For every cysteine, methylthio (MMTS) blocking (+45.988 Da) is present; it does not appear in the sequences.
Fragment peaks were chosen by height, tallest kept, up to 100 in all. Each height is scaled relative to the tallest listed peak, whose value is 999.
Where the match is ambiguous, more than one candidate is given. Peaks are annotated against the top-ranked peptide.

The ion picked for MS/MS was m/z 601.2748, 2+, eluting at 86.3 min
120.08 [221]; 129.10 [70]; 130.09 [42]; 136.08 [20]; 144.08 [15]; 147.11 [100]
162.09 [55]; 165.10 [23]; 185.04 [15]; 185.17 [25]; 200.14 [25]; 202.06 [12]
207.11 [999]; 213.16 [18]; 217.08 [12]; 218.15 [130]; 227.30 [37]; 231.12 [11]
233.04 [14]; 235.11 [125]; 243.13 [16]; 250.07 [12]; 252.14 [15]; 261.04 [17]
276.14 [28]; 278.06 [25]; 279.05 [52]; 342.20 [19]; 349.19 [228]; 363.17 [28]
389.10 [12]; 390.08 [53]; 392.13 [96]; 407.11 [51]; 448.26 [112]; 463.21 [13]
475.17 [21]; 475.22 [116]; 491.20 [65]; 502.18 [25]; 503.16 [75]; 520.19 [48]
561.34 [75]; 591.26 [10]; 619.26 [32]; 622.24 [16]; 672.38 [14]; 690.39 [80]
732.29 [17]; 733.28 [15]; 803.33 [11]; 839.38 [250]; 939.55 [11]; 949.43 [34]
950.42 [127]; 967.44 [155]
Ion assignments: F immonium (120.08), y1-H2O (129.10), y1-NH3 (130.09), y1 (147.11), internal-LV-CO (185.17), y2-H2O (200.14), a2 (207.11), internal-LV (213.16), y2 (218.15), internal-VM (231.12), b2 (235.11), internal-EL (243.13), internal-QC-CO (250.07), internal-CE-H2O (261.04), internal-FQ (276.14), internal-QC (278.06), internal-CE (279.05), internal-ELV (342.20), y3 (349.19), b3 (363.17), internal-QCE-H2O (389.10), internal-CEL (392.13), internal-QCE (407.11), y4 (448.26), y8-H2O++ (475.22), internal-CELV (491.20), internal-QCEL (520.19), y5 (561.34), y6-H2O (672.38), y6 (690.39), y7 (839.38), y8-H2O (949.43), y8-NH3 (950.42), y8 (967.44)
Best hit: SFQCELVMAK
Reliability: confident
Calculated monoisotopic mass: 1200.5341 Da
Bond coverage: 8 of 9
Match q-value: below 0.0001
Residues the ladder does not order: S1-F2

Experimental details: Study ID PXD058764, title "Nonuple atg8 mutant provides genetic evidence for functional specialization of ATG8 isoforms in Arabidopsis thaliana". The sample derives from Arabidopsis thaliana. Recorded for this sample: strain: Col-0; material: seedlings, 7-day-old; extract: streptavidin pull-down of biotinylated proteins, on-bead trypsin digest. Protein cleavage by trypsin. Setup: Orbitrap Exploris 480, HCD.